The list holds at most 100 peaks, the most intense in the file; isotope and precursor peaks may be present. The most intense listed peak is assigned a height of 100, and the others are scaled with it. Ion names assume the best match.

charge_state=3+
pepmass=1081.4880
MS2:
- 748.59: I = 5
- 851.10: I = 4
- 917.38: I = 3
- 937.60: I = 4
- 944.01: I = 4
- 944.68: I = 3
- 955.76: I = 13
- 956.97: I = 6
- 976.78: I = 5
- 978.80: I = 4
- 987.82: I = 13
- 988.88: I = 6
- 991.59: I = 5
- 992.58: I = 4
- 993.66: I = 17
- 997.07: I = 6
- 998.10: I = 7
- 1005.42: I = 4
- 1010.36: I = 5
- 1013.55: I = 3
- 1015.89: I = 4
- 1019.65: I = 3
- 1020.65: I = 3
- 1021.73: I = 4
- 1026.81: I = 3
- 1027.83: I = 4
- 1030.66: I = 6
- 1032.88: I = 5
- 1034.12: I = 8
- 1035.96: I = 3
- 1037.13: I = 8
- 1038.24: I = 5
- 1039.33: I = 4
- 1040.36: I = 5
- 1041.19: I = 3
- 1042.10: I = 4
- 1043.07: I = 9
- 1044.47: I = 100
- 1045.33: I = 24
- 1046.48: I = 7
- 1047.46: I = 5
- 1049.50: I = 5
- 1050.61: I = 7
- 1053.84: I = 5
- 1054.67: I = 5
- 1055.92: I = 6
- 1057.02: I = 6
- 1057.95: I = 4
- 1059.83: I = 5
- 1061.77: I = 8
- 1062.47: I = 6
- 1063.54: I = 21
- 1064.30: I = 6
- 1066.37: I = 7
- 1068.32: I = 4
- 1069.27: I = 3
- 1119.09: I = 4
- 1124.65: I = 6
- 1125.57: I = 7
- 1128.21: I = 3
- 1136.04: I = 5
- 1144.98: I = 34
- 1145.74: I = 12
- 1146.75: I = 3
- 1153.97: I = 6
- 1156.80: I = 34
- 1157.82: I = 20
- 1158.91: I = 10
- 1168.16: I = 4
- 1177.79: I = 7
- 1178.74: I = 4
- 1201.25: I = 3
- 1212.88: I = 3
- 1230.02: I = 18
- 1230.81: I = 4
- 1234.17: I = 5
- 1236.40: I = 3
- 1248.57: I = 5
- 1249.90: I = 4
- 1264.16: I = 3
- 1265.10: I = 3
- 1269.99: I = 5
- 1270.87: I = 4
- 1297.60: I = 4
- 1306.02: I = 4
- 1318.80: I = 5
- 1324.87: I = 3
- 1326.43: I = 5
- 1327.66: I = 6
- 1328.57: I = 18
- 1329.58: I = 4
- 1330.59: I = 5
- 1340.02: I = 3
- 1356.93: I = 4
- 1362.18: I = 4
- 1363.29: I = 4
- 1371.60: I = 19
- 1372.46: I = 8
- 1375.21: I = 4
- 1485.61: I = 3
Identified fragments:
987.82: y16(2+)
1230.02: y21(2+)
1371.60: y24(2+)
Candidates: {"SSVEVSPVGIGAWSWGDTSYWNEGTWNDR": "strong"}
Chemical formula: C145H200N38O48 | Mass error: +1.4 ppm | Matched intensity: 7% | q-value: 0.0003 | Neutral mass: 3241.442 Da | Residues whose order the peaks leave open: S1-V5, S6-V8, G9-W13, S14-R29

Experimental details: Taxonomy: Selaginella moellendorffii. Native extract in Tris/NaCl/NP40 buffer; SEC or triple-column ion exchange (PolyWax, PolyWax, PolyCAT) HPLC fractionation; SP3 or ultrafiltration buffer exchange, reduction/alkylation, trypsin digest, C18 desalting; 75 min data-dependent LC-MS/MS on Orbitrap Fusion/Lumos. Sample details: run type: fraction series; material: green tissue; extract: native protein extract, size exclusion chromatography; fraction: SEC fraction 20. Digestion of the proteins employed trypsin. Measurements were performed with Orbitrap Fusion Lumos as the instrument. Expect fragment mass errors of up to 0.5 m/z.